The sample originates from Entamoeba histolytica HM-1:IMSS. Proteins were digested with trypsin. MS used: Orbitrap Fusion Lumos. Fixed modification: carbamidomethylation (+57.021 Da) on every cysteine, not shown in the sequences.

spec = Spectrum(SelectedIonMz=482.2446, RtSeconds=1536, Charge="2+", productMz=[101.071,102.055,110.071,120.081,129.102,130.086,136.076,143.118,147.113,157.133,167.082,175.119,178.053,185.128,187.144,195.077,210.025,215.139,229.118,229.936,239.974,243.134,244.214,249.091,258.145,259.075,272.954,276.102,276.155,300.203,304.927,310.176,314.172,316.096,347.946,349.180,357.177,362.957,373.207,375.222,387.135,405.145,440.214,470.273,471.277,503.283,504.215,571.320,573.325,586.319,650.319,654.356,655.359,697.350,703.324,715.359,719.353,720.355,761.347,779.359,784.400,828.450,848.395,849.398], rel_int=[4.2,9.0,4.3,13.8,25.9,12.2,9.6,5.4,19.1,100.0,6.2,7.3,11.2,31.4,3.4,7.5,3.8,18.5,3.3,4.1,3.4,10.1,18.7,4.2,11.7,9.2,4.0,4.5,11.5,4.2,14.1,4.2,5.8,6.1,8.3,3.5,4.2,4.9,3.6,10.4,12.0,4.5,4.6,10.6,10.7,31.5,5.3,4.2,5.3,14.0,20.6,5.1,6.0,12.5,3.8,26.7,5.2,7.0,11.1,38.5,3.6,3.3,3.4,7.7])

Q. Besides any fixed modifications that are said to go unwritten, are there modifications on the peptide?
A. Yes, this peptide has oxidation on M4.

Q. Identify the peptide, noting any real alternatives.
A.
1) ALEM(ox)GAVEK (99%)

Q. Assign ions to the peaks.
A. 102.055 (imm(E)) | 129.102 (y1-H2O) | 130.086 (y1-NH3) | 147.113 (y1) | 157.133 (a2) | 185.128 (b2) | 215.139 (internal LE-CO) | 229.118 (internal VE) | 243.134 (internal LE) | 258.145 (y2-H2O) | 276.102 (internal M(ox)GA) | 276.155 (y2) | 314.172 (b3) | 357.177 (internal GAVE) | 375.222 (y3) | 405.145 (internal EM(ox)GA) | 503.283 (y5) | 586.319 (y6-CH4SO) | 650.319 (y6) | 715.359 (y7-CH4SO) | 761.347 (y7-H2O) | 779.359 (y7) | 828.450 (y8-CH4SO)

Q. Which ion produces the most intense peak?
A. You are looking at a2 at m/z 157.133, which corresponds to the first 2 residues (AL), charge 1+, minus CO.

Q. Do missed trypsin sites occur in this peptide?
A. None present.

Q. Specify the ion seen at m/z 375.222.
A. The peak at m/z 375.222 is the ion y3, which here means the last 3 residues (VEK), charge 1+.

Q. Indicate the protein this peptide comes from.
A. Eukaryotic peptide chain release factor subunit 1, putative (EHI_152750, C4LSV8), residues 319 to 327.